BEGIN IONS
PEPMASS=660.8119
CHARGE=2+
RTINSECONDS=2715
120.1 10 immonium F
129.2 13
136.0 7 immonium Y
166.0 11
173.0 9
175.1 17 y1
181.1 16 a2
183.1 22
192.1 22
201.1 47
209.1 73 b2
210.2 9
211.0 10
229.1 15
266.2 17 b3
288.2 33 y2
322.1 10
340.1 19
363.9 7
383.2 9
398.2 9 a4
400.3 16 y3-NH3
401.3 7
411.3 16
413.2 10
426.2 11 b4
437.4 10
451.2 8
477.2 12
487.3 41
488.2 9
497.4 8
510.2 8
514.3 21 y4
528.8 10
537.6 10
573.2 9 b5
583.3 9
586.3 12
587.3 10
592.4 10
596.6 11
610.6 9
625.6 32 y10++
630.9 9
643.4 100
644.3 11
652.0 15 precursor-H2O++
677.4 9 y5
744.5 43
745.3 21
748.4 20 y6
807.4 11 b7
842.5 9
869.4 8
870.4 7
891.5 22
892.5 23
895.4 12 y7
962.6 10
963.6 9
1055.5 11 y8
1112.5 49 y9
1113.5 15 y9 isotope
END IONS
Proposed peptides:
* AHGC(cam)FAYPEIR (almost certain)
Modified residues: carbamidomethylation on C4; Bond coverage: 9 of 10; Protein: AMP nucleosidase (amn, A0A147HY42)

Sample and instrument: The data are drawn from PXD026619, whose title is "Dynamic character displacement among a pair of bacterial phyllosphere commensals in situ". Organisms in this study: Rhizobium sp. Leaf68 and Sphingomonas sp. Leaf257. Proteins were proteolysed with trypsin. Spectra were recorded on Orbitrap Fusion using HCD fragmentation. Fragment tolerance: 0.5 m/z.